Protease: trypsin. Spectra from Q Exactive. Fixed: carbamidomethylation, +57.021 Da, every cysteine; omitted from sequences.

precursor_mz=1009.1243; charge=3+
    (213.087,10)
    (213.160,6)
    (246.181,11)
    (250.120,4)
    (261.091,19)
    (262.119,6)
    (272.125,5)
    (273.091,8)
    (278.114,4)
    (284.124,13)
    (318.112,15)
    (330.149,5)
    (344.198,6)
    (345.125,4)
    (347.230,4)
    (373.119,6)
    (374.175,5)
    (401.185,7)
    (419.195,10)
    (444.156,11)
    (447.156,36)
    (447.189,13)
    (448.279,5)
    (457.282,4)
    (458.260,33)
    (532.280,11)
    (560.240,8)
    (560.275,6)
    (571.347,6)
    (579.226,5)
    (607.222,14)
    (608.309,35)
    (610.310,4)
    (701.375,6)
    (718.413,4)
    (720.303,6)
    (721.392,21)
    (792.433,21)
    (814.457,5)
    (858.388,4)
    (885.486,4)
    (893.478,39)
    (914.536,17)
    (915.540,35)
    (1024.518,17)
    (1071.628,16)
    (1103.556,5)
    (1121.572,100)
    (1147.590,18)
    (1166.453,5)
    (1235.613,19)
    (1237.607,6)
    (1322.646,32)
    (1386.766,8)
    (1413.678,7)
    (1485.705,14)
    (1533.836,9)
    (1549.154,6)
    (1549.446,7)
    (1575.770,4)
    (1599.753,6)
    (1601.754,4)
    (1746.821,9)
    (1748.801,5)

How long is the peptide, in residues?
A total of 26 residues.

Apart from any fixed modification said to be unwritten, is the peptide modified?
None.

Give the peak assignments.
y2 +VK: 246.181
y3 +T: 347.230
y4 +T: 448.279
y5 +C: 608.309
y6 +I: 721.392
y7 +A: 792.433
y8 +T: 893.478
y9 +M: 1024.518
y10 +P: 1121.572
y11 +N: 1235.613
y12 +S: 1322.646
y13 +Y: 1485.705
y14 +N: 1599.753
y15 +F: 1746.821
b3 +DAM: 318.112
b4 +E: 447.156
b5 +I: 560.240
b10: 1166.453
y10-18: 1103.556
internal PD: 213.087
internal NY-28: 250.120
internal ME: 261.091
internal FN: 262.119
internal NY: 278.114
internal PDA: 284.124
internal PMT: 330.149
internal CPD: 373.119
internal MEI: 374.175
internal PMTA: 401.185
internal CPDA: 444.156
internal PDAY: 447.189
internal PDAYI: 560.275

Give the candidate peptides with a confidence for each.
DAMEICPDAYIFNYSNPMTAICTTVK - very high, 99%
Looks chimeric with: VLAEAFSDLGVPVFLPDVK, charge 2, m/z 1008.56; its peaks: b2 213.160, y4 458.260, y5 571.347, y6 718.413, y8 914.536